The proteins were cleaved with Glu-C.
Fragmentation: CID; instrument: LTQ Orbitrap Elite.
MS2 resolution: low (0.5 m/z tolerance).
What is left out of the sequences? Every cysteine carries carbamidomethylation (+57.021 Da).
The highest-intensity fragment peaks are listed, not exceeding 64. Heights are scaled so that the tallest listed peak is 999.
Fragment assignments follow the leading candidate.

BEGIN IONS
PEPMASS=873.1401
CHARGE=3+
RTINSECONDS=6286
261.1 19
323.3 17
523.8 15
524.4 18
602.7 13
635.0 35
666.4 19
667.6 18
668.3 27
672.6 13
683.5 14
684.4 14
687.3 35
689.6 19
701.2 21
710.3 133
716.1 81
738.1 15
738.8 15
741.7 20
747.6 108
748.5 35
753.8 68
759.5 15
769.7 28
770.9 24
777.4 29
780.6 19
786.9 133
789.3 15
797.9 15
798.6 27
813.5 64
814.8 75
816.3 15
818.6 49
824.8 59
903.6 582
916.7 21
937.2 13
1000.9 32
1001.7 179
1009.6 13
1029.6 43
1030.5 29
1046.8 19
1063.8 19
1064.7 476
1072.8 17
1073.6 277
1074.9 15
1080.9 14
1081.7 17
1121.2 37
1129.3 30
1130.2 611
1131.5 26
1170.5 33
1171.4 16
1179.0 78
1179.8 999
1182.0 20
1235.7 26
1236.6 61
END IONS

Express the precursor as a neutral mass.
Subtract 1.00728 from the m/z and multiply the result by 3: 2616.398 Da.

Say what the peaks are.
y8 813.5, b14++ 769.7, b19++ 1000.9, b24++ 1235.7, b22-H2O+++ 747.6, b21+++ or y7 716.1, b23+++ or y15++ 786.9

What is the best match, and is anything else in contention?
#1 GLGFSSKKQLPAYCGPLPVGSLVLE (very high)

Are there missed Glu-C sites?
No missed sites.

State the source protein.
Putative phospholipase A2 (plg7, Q9URV1), residues 2 to 26.